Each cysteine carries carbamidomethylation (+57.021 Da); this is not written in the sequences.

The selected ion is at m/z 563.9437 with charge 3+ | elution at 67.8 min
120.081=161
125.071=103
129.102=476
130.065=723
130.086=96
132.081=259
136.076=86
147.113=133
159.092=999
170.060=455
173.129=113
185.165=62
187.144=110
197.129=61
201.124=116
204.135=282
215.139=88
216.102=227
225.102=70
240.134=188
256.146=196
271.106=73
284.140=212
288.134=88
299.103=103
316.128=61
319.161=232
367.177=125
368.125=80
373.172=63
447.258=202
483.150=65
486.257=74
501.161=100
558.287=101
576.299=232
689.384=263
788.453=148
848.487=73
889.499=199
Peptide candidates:
  WESDPWTVIEKDGK [0.99]
Modified residues: none | Monoisotopic mass: 1688.8046 Da | Precursor error: +2.8 ppm | Bond coverage: 9 of 13 | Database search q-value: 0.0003 | Source protein: Peptidase, M20/M25/M40 family (TDE_0068, Q73RM0) | Residues: 107-120 | Species: Treponema denticola | Precursor neutral mass: 1688.809 Da | Order not shown by the fragments: W1-E2, S3-W6
Fragment assignments: 129.102 y1-H2O; 130.086 y1-NH3; 147.113 y1; 159.092 immonium W; 173.129 TV-CO internal; 201.124 TV internal; 204.135 y2; 256.146 PW-CO internal; 284.140 PW internal; 288.134 a2; 316.128 b2; 319.161 y3; 373.172 EKD internal; 447.258 y4; 486.257 IEKD internal; 558.287 y5-H2O; 576.299 y5; 689.384 y6; 788.453 y7; 889.499 y8

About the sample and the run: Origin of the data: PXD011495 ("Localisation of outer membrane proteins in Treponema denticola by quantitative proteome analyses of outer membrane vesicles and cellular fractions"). Derived from Treponema denticola ATCC 35405. Sample conditions: strain: ATCC 35405. Digestion of the proteins employed trypsin. Spectra were acquired by HCD fragmentation; the instrument was Q Exactive.